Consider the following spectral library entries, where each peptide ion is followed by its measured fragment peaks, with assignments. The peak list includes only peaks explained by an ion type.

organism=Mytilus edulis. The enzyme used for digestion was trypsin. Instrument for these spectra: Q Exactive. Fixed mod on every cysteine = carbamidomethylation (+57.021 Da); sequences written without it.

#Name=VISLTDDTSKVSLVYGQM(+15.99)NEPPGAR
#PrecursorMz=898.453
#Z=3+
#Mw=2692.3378
Ion m/z,Height,assignment
185.164,25,a2
201.123,7,int IS
213.158,13,b2
282.180,10,b3-H2O
300.190,10,b3
400.228,13,y4
480.254,10,y5-NH3
497.280,100,y5
499.228,4,y9-H2O^2
608.312,4,y6-H2O
626.325,7,y6
740.365,18,y7
823.402,10,y8-CH4SO
887.405,10,y8
951.461,5,y9-CH4SO
1008.482,25,y10-CH4SO
1015.467,4,y9
1034.501,5,b19^2
1060.555,5,b10
1072.480,24,y10
1147.576,5,b21^2
1159.621,9,b11
1171.547,27,y11-CH4SO
1228.643,8,b12-H2O
1235.541,20,y11
1241.088,6,y23^2
1246.648,12,b12
1270.614,9,y12-CH4SO
1334.599,8,y12
1341.710,5,b13-H2O
1359.750,7,b13
1458.792,5,b14
1470.721,13,y14-CH4SO
1534.721,9,y14
Assignment confidence: 99%

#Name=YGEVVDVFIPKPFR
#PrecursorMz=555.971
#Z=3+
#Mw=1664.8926
Ion m/z,Height,assignment
120.080,39,Imm-F
136.075,84,Imm-Y
175.119,18,y1
187.071,7,int GE
187.107,7,int VD-CO
193.096,5,a2
215.102,8,int VD
221.091,18,b2
286.138,7,int GEV
314.169,15,int VVD
350.132,5,b3
362.172,5,int DVF
419.238,8,y3
461.238,7,int VDVF
547.329,7,y4
627.358,6,y5-NH3
644.385,100,y5
757.469,21,y6
904.536,43,y7
1003.604,16,y8
1118.627,26,y9
1217.700,7,y10
Assignment confidence: 99%

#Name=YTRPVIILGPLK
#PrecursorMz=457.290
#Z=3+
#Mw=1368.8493
Ion m/z,Height,assignment
112.087,4,Imm-R-NH3
127.087,17,int GP-CO
129.102,34,y1-H2O
130.086,18,y1-NH3
136.076,59,Imm-Y
147.113,40,y1
155.081,30,int GP
169.133,10,int PV-CO
183.149,18,int PL-CO
197.128,8,int PV
211.143,11,int PL
258.155,4,int TR
260.197,9,y2
268.165,22,int LGP
309.171,3,b5^2
339.240,3,y3-H2O
357.249,34,y3
365.717,3,b6^2
381.247,5,int ILGP
414.270,94,y4
421.219,27,b3
454.278,3,int TRPV
518.269,4,b4
527.353,71,y5
589.345,54,a5
603.898,14,y11^2
617.339,90,b5
640.440,31,y6
702.427,66,a6
730.424,100,b6
815.515,19,a7
843.509,28,b7
Assignment confidence: 99%

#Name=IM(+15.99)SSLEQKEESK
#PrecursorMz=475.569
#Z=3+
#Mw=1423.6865
Ion m/z,Height,assignment
101.071,10,Imm-Q
102.055,18,Imm-E
129.102,100,y1-H2O
130.086,21,y1-NH3
147.113,33,y1
197.128,9,b2-CH4SO
234.144,37,y2
261.126,7,b2
345.176,12,y3-H2O
363.190,7,y3
366.182,9,y6-NH3^2
492.229,20,y4
495.756,9,y8^2
539.274,8,y9^2
582.790,11,y10^2
620.325,16,y5
624.309,12,y11-CH4SO^2
656.307,7,y11^2
731.352,12,y6-NH3
748.385,14,y6
859.412,12,y7-H2O
877.426,22,y7
990.505,10,y8
Assignment confidence: 99%

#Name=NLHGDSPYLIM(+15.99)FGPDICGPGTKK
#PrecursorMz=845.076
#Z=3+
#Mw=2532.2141
Ion m/z,Height,assignment
200.139,7,a2
201.123,10,int DI-CO
229.118,13,int DI
347.178,10,b3-H2O
361.165,9,b7^2
365.191,10,b3
384.223,8,int PGTK
422.207,7,b4
499.240,15,b9^2
530.327,9,y5
536.773,16,y10^2
537.233,8,b5
587.347,31,y6
624.271,31,b6
747.376,39,y7
860.452,35,y8
884.386,100,b8
969.478,12,a9
975.484,11,y9
997.476,76,b9
1072.533,69,y10
1110.552,12,b10
1111.555,13,y11-H2O
1129.550,82,y11
1276.624,81,y12
1359.670,34,y13-CH4SO
Assignment confidence: 99%